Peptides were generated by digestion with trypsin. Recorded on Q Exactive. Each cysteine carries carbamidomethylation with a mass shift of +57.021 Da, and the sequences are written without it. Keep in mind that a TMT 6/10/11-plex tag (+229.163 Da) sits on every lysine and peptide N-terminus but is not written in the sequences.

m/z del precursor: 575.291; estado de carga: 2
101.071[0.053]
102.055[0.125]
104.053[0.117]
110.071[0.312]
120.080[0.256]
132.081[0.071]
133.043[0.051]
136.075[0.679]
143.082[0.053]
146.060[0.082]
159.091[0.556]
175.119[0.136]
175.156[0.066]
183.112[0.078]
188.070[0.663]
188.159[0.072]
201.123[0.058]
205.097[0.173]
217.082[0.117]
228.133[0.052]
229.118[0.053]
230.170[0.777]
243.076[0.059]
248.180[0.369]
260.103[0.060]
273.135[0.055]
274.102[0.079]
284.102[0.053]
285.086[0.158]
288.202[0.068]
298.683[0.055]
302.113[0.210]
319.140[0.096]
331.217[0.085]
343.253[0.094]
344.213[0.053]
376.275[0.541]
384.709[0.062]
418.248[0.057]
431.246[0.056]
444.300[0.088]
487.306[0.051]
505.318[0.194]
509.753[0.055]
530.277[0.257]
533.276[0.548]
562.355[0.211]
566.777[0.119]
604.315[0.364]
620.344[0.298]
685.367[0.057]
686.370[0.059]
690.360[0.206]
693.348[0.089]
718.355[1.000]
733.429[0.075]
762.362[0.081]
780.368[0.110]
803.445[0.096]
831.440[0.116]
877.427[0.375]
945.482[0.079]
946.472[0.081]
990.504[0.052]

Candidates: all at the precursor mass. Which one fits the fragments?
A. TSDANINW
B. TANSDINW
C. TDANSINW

A

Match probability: 0.99
Peak labels: immonium W 159.091; y1 205.097; tag ion 230.170; int(SDA) 274.102; y2-NH3 302.113; y2 319.140; b1 331.217; b2 418.248; b3 533.276; precursor-NH3²⁺ 566.777; b4 604.315; a5 690.360; b5 718.355; a6 803.445; b6 831.440; b7 945.482